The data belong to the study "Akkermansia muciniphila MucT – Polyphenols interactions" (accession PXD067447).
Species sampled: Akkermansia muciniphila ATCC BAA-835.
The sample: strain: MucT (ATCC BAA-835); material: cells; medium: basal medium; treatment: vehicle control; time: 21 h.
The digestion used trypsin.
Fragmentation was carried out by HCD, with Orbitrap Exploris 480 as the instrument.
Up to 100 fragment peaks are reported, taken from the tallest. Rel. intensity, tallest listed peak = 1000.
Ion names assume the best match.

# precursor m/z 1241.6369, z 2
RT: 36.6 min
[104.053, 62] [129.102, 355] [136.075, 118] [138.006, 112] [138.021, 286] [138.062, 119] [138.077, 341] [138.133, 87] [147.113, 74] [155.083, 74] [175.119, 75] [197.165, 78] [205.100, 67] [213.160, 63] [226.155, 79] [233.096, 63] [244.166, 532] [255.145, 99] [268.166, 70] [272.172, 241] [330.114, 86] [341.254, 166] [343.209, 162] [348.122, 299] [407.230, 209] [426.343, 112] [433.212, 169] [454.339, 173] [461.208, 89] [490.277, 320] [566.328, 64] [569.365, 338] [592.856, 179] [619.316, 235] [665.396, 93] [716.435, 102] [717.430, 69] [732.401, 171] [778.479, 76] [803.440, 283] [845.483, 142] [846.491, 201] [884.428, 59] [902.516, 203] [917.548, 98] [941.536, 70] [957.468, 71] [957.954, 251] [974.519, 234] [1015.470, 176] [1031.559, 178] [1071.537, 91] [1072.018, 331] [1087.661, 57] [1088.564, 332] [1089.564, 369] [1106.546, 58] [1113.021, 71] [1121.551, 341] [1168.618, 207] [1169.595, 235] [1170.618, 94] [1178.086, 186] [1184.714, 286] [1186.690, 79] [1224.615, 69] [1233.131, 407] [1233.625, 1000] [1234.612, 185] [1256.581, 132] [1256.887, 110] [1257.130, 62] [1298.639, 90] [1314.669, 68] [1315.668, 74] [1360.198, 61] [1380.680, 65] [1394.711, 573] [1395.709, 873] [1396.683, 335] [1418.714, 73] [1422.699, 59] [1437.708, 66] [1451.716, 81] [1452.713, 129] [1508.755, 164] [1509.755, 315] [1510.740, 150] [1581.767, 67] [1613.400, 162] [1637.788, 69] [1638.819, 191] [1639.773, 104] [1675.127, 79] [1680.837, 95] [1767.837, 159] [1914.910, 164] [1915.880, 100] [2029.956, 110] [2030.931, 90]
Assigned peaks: 175.119 y1, 272.172 y2, 343.209 y3, 490.277 y4, 619.316 y5, 732.401 y6, 803.440 y7, 902.516 y8, 1031.559 y9, 1168.618 y10, 1394.711 y12, 1508.755 y13, 1637.788 y14, 957.468 y16^2, 341.254 b3, 454.339 b4, 569.365 b5, 716.435 b6, 845.483 b7, 974.519 b8, 1088.564 b9, 1314.669 b11, 1451.716 b12, 255.145 y2-NH3, 1071.537 b9-NH3, 426.343 a4, 1233.131 parent-NH3^2, 1089.564 b9 M+1, 1233.625 parent-NH3^2 M+1, 1315.668 b11 M+1, 1395.709 y12 M+1, 1452.713 b12 M+1
Possible identities:
#1 KLVIDFEENPEHEVALEFAPR, 99%
Theoretical neutral mass: 2481.2540 Da; Matched intensity: 45%; Backbone bonds with an ion: 17 of 20; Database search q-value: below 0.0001; Protein match: GreA/GreB family elongation factor (Amuc_0531, B2UNZ9); Location: 50-70; Organism: Akkermansia muciniphila